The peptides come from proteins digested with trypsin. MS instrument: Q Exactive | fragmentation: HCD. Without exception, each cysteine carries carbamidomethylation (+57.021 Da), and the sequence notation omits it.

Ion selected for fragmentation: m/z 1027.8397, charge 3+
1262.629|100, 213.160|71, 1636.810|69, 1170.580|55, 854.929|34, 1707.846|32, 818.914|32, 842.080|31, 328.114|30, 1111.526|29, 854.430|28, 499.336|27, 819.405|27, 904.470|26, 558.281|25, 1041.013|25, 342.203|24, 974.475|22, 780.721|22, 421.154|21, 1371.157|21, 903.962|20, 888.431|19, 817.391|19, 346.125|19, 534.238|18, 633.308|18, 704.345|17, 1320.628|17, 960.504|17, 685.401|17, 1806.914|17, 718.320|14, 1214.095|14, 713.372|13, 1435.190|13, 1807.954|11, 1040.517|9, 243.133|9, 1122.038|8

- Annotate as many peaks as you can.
  499.336 → y4
685.401 → y6
974.475 → y8
1111.526 → y9
1636.810 → y14
818.914 → y14++
1707.846 → y15
854.430 → y15++
1806.914 → y16
903.962 → y16++
960.504 → y17++
1040.517 → y18++
1170.580 → y20++
1214.095 → y21++
1262.629 → y22++
1435.190 → y25++
213.160 → b2
342.203 → b3
558.281 → b5
243.133 → internal IE
328.114 → internal ETD-H2O
346.125 → internal ETD
421.154 → internal PYC
534.238 → internal PYCI
633.308 → internal PYCIV
704.345 → internal PYCIVA
718.320 → internal PSPYCI
854.929 → y15++ iso1
904.470 → y16++ iso1

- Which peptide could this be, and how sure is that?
  VIETDPSPYCIVAPDTVIHCEGEPVKR
Est. probability: 99%

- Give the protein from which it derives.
  vesicle-fusing ATPase (NEMVEDRAFT_v1g190325, A7SJ61), residues 160 to 186.

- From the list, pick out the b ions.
  b2, b3 and b5.

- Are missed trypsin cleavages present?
  1, after K26.